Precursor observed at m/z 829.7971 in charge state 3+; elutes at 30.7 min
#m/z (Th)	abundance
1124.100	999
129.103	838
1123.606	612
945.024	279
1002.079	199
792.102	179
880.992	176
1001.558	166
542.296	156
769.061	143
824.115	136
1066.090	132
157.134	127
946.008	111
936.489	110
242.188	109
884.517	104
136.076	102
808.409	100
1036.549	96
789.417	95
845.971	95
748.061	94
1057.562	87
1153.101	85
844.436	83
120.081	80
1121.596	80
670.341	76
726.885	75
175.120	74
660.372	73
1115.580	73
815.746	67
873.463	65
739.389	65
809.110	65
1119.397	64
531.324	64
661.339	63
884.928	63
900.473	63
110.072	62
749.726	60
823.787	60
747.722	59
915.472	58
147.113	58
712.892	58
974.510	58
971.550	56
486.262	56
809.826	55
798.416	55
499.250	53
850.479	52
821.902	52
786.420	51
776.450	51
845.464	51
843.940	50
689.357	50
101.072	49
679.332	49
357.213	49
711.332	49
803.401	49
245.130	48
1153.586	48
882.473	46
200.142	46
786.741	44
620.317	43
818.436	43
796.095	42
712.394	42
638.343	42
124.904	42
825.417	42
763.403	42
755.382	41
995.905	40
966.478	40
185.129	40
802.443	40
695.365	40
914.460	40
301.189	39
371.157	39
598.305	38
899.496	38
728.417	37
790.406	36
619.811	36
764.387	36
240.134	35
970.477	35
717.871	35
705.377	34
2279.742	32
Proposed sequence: LKDELQALVRQEKFEEAAITR (prob. 0.99)
Modifications: none; Chemical formula: C109H183N31O35; Share of listed intensity explained: 44%; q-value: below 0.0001; Source protein: UvrB/UvrC protein (DEACI_0690, A0A8S0WW49); Measured neutral mass: 2486.369 Da; Order taken from the database: L8-V9, Q11-E12, A17-T20
Assigned peaks: 175.120 [y_1], 531.324 [y_5], 660.372 [y_6], 789.417 [y_7], 936.489 [y_8], 661.339 [y_11^2+], 739.389 [y_12^2+], 845.464 [y_14^2+], 880.992 [y_15^2+], 945.024 [y_16^2+], 1001.558 [y_17^2+], 1066.090 [y_18^2+], 1123.606 [y_19^2+], 792.102 [y_20^3+], 242.188 [b_2], 357.213 [b_3], 486.262 [b_4], 712.394 [b_12^2+], 776.450 [b_13^2+], 1057.562 [y_18-NH3^2+], 823.787 [prec-H2O^3+], 824.115 [prec-NH3^3+], 101.072 [imm. Q], 120.081 [imm. F], 712.892 [b_12^2+ 13C], 845.971 [y_14^2+ 13C], 1124.100 [y_19^2+ 13C]
Likely co-fragmented peptide: M(ox)VKDVHRDLQTIYALFPSGPGK/3 at m/z 830.11, with 147.113 [y_1], 301.189 [y_3], 542.296 [y_6], 882.473 [b_7], 1036.549 [y_10]

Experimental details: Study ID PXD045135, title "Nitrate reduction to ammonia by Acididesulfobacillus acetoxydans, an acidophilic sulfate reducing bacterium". Taxonomy: Acididesulfobacillus acetoxydans. Sample conditions: strain: DSM 29876; material: cells; medium: anoxic basal medium with glycerol and yeast extract; time: mid-exponential phase; treatment: sulfate as electron acceptor (20 mM sulfate). The digestion used trypsin. The fragmentation method was HCD, and the measurements were made on Orbitrap Exploris 480.